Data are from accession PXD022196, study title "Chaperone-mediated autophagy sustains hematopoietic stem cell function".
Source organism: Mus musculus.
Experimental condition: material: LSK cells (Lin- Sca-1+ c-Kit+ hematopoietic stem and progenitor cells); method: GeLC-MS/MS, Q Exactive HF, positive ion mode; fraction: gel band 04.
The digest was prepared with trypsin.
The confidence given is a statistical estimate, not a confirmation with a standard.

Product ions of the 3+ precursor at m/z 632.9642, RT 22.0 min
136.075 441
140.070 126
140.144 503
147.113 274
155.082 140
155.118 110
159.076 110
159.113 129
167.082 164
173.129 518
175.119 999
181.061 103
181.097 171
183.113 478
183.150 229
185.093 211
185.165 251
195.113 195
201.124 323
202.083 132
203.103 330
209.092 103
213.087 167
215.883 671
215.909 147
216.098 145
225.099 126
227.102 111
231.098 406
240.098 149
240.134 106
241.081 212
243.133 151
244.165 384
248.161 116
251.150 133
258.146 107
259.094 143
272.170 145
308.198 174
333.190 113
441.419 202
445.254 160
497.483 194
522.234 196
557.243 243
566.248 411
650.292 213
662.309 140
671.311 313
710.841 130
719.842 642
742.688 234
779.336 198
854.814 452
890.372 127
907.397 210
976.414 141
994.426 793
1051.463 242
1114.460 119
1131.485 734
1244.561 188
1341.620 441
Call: VTEEPPIHSQEQTMDR
Estimated confidence: very strong, 99%
Precursor error: +1.3 ppm | Matched intensity: 60% | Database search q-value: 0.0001 | Protein match: Diphthine methyltransferase (Dph7, Q9CYU6) | Protein positions: 371-386 | Organism: Mus musculus
Fragment ions:
- a2, 173.13
- y1, 175.12
- b2-H2O, 183.11
- internal-PP, 195.11
- b2, 201.12
- internal-TE-CO, 203.10
- internal-EP-H2O, 209.09
- internal-TE-H2O, 213.09
- internal-SQ, 216.10
- internal-HS, 225.10
- internal-EP, 227.10
- internal-TE, 231.10
- internal-EE-H2O, 241.08
- internal-IH, 251.15
- internal-EE, 259.09
- internal-PPI, 308.20
- internal-PPIH, 445.25
- y4, 522.23
- y9-H2O²⁺, 557.24
- y9²⁺, 566.25
- y5, 650.29
- y11-H2O²⁺, 662.31
- y11²⁺, 671.31
- y12-H2O²⁺, 710.84
- y12²⁺, 719.84
- y6, 779.34
- y7-NH3, 890.37
- y7, 907.40
- y8-H2O, 976.41
- y8, 994.43
- y9-NH3, 1114.46
- y9, 1131.49
- y10, 1244.56
- y11, 1341.62